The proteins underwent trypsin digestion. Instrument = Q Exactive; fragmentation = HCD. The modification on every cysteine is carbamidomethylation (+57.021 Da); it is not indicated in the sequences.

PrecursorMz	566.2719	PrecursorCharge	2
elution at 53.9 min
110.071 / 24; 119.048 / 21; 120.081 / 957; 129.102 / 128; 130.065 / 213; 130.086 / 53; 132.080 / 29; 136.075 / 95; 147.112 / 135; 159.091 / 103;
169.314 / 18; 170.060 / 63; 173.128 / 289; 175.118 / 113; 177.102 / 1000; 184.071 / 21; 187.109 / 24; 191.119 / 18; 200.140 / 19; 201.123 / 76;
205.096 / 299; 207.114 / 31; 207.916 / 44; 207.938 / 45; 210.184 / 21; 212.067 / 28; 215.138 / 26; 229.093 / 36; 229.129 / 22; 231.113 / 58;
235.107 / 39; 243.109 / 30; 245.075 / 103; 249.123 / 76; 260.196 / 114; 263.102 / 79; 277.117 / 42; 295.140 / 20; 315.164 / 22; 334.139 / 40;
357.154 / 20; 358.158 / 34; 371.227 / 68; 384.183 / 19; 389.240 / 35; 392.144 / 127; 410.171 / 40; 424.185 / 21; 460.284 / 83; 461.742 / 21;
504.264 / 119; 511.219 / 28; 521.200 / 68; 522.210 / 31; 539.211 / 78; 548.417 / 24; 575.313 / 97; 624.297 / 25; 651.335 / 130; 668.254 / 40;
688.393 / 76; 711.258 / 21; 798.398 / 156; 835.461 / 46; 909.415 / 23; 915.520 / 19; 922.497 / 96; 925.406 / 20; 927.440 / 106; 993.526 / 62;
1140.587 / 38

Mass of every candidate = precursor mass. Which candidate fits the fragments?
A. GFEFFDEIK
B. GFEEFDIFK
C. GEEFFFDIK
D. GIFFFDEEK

A, which is GFEFFDEIK. Matched b and y ions per candidate: 9 for A, 5 for B, 2 for C and 1 for D.

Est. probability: 0.99
Annotation:
mz,ion
120.081,F immonium
129.102,y1-H2O
130.086,y1-NH3
147.112,y1
177.102,a2
205.096,b2
235.107,internal-FD-CO
245.075,internal-DE
249.123,internal-FE-CO
260.196,y2
263.102,internal-FD
277.117,internal-FE
334.139,b3
358.158,internal-DEI
371.227,y3-H2O
389.240,y3
392.144,internal-FDE
410.171,internal-FFD
424.185,internal-FEF
504.264,y4
539.211,internal-EFFD
651.335,y5
798.398,y6
927.440,y7